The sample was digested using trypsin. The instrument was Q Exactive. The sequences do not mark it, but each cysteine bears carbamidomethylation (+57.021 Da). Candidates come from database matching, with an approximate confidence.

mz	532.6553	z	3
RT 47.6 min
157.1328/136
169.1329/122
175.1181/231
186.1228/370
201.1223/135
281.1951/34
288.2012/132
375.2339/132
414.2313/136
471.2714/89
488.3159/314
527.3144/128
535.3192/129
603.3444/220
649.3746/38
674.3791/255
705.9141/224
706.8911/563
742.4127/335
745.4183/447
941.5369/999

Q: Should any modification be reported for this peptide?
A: Nope.

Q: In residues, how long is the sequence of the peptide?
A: Residues: 15.

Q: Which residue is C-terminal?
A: R (arginine).

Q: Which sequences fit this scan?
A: GKLDIKPVAADLLSR [very strong, 99%]

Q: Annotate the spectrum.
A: {"y1": 175.12, "b2": 186.12, "int. LS": 201.12, "b3-H2O": 281.20, "y3": 375.23, "b4": 414.23, "y9^2": 471.27, "y4": 488.32, "b5": 527.31, "y10^2": 535.32, "y5": 603.34, "y12^2": 649.37, "y6": 674.38, "y13^2": 705.91, "y7": 745.42, "y9": 941.54}

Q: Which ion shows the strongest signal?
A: The peak at m/z 941.5369 is the ion y9, which here means the last 9 residues (PVAADLLSR), charge 1+.

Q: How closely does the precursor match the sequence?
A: By calculation the m/z is 532.6542, which means an error of +2.1 ppm.

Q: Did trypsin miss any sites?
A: 1: after K2.